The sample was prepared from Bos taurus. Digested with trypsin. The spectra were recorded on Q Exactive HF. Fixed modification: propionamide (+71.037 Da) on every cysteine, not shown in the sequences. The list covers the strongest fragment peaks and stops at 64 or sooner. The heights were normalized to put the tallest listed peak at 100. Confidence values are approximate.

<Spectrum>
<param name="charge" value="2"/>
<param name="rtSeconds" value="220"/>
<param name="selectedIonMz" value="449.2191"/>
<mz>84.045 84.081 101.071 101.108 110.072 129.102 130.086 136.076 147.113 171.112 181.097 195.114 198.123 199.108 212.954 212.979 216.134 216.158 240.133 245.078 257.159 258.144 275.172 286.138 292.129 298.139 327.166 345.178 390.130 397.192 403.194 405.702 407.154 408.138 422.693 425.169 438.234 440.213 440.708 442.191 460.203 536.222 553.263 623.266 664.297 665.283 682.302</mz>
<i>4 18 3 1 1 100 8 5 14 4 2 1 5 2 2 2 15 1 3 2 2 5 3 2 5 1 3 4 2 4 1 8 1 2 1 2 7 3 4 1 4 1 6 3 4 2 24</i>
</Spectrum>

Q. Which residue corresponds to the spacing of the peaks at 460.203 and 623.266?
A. The residue mass of tyrosine (Y) is 163.063, which matches the gap of 163.063.

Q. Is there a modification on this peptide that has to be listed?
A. No, none.

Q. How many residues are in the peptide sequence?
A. 7 residues long.

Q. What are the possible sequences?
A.
* SKEDYQK (0.99)

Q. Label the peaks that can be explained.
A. 84.05 is imm. E-H2O, 84.08 is imm. K-NH3, 101.07 is imm. Q, 101.11 is imm. K, 129.10 is y1-H2O, 130.09 is y1-NH3, 136.08 is imm. Y, 147.11 is y1, 198.12 is b2-H2O, 199.11 is b2-NH3, 216.13 is b2, 245.08 is ED internal, 257.16 is y2-H2O, 258.14 is y2-NH3, 275.17 is y2, 292.13 is YQ internal, 327.17 is b3-H2O, 345.18 is b3, 390.13 is EDY-H2O internal, 397.19 is y6-NH3++, 405.70 is y6++, 407.15 is DYQ internal, 408.14 is EDY internal, 438.23 is y3, 440.21 is prec-H2O++, 440.71 is prec-NH3++, 442.19 is b4-H2O, 460.20 is b4, 553.26 is y4, 623.27 is b5, 664.30 is y5-H2O, 665.28 is y5-NH3, 682.30 is y5

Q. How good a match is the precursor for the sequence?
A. Computed m/z 449.2193, giving -0.3 ppm error.

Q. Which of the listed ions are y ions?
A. y1, y2, y3, y4, y5 and y6.

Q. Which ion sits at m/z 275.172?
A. Assignment for m/z 275.172: y2, i.e. the last 2 residues (QK), charge 1+.